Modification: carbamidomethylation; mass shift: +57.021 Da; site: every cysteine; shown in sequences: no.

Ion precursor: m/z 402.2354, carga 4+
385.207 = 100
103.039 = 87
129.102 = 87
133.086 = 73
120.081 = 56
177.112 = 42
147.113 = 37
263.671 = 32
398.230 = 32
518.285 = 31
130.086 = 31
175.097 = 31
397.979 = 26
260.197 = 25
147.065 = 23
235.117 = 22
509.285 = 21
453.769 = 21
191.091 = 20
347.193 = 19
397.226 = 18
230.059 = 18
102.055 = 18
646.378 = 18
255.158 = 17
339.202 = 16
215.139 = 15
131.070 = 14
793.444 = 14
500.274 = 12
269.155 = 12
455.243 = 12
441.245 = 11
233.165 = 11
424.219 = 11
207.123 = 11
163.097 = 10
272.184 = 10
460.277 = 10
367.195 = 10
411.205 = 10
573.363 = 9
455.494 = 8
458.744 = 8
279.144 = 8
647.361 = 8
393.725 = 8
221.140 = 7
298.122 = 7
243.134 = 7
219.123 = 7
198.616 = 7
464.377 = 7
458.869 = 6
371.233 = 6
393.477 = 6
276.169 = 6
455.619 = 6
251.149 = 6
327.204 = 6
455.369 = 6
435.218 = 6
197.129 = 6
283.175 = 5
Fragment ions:
147.113 y1 +K
260.197 y2 +L
518.285 y4 +EE
646.378 y5 +K
793.444 y6 +F
397.226 y6++
453.769 y7++ +L
129.102 b2++ +KK
130.086 y1-NH3
371.233 y3-H2O
500.274 y4-H2O
509.285 y8-H2O++
327.204 b3-NH3
441.245 b4-NH3
397.979 prec-NH3++++
102.055 imm(E)
120.081 imm(F)
398.230 prec-NH3++++ 13C
Putative peptide: KKSNLELFKEELK
Confidence: 0.99
Formula: C73H124N18O22; Share of listed intensity explained: 38%; Protein match: U2 snRNP-associated SURP motif-containing protein (U2SURP, O15042); Residues: 200-212; Order taken from the database: S3-E6

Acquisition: The analysed material came from Homo sapiens. Sample details: strain: HEK293T; medium: DMEM with 10% fetal calf serum and 2 mM glutamine; method: Q Exactive, HCD, label-free. The digestion used trypsin. The method of fragmentation was HCD.